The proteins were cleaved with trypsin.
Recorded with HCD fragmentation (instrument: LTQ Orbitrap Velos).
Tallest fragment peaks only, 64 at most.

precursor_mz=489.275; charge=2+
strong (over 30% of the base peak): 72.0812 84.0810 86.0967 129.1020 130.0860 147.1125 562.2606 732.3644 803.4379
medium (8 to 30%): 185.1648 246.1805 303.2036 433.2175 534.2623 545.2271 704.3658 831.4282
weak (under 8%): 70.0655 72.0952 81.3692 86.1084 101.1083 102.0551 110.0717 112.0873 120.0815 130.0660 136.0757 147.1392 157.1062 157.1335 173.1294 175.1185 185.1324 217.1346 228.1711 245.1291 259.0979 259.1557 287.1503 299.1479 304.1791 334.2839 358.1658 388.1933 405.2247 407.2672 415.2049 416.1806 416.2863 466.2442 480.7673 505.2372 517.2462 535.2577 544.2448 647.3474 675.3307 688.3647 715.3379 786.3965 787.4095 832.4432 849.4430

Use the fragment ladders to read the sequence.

Precursor: m/z 489.275; charge: 2+; neutral mass: 976.535 Da.

From a start of water plus a proton (19.018), the y ions read from the C-terminal end:
y1 147.1125: +128.0947 = K
y2 246.1805: +99.0680 = V
y3 303.2036: +57.0231 = G
y4 416.2863: +113.0827 = L/I
From the last y ion up to MH+: 561.26 = residues not identified by this step

b series from the N-terminal end, starting value H+ (1.007):
b2 304.1791: +303.1718 = a gap, perhaps F + R
b3 433.2175: +129.0384 = E
b4 562.2606: +129.0431 = E
b6 732.3644: +170.1038 = a gap, perhaps A + V, or G + L/I
b7 831.4282: +99.0638 = V
Remaining mass between the last b ion and MH+ - H2O: 128.10 = K

Result: [303.1718]EELGVK, incomplete where a mass is shown. Any L could be I.

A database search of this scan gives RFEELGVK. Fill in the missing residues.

RF accounts for the 303.1718 gap (calc. 303.170).
Its calculated mass is 976.534 Da, and the precursor gives 976.535.

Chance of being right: 99%
Peak identities: 147.1125 -> y1; 246.1805 -> y2; 303.2036 -> y3; 416.2863 -> y4; 304.1791 -> b2; 433.2175 -> b3; 562.2606 -> b4; 732.3644 -> b6; 831.4282 -> b7; 129.1020 -> y1-H2O; 130.0860 -> y1-NH3; 228.1711 -> y2-H2O; 287.1503 -> b2-NH3; 415.2049 -> b3-H2O; 544.2448 -> b4-H2O; 715.3379 -> b6-NH3; 405.2247 -> a3; 534.2623 -> a4; 704.3658 -> a6; 803.4379 -> a7; 72.0812 -> V immonium; 84.0810 -> K-NH3 immonium; 86.0967 -> L/I immonium; 101.1083 -> K immonium; 102.0551 -> E immonium; 112.0873 -> R-NH3 immonium; 120.0815 -> F immonium